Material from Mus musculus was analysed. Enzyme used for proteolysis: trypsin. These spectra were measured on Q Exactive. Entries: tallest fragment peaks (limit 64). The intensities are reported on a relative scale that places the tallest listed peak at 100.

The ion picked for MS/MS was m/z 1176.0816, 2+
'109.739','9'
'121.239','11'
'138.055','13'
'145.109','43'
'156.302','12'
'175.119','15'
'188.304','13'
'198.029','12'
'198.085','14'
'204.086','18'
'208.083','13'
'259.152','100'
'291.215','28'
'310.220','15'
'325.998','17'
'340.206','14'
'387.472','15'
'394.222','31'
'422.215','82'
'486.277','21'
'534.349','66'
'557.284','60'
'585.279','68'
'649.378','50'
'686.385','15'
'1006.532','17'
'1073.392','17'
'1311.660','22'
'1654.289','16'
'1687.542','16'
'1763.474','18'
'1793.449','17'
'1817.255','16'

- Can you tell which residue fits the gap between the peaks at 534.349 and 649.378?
  Observed 115.029, residue mass 115.027, matched to aspartate (D).

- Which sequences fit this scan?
  (+144.10)-NYYPMVQSAFIEDDK(+144.10)SR
ID confidence: very strong, 99%

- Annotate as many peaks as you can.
  175.119 is y1, 534.349 is y3, 649.378 is y4, 1006.532 is y7, 1311.660 is y10, 259.152 is b1, 422.215 is b2, 585.279 is b3, 394.222 is a2, 557.284 is a3, 145.109 is whole tag

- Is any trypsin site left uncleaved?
  1 left uncut: after K15.